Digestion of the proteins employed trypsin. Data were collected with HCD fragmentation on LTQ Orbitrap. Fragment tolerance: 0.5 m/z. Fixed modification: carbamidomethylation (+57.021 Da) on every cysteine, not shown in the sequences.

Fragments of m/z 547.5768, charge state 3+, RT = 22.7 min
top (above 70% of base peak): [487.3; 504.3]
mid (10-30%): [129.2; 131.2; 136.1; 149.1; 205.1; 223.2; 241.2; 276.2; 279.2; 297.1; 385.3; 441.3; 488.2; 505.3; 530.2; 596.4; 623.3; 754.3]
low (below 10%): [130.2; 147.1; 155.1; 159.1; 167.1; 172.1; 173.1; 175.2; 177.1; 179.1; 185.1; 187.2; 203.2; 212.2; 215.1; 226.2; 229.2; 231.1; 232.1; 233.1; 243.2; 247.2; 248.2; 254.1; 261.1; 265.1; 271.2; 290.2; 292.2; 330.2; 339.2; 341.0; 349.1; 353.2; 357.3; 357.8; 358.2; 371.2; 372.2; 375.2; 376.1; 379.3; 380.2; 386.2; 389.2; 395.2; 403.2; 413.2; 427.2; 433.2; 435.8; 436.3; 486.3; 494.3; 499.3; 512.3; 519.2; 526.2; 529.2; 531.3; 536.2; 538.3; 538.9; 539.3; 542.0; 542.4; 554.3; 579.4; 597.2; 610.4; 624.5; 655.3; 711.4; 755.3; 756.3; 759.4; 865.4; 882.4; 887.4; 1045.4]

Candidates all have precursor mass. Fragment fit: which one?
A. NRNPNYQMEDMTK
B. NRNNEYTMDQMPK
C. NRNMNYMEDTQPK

Candidate A. Tally of matched b and y ions: 18 for A, 7 for B and 5 for C.

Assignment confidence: firm
Labelled peaks: 129.2 = y1-H2O | 136.1 = imm. Y | 147.1 = y1 | 248.2 = y2 | 271.2 = b2 | 357.3 = a3 | 379.3 = y3 | 380.2 = b6++ | 385.3 = b3 | 386.2 = b3 isotope | 494.3 = y4 | 542.0 = prec-H2O+++ | 579.4 = b5-NH3 | 596.4 = b5 | 597.2 = b5 isotope | 623.3 = y5 | 624.5 = y5 isotope | 754.3 = y6 | 755.3 = y6 isotope | 759.4 = b6 | 882.4 = y7 | 887.4 = b7 | 1045.4 = y8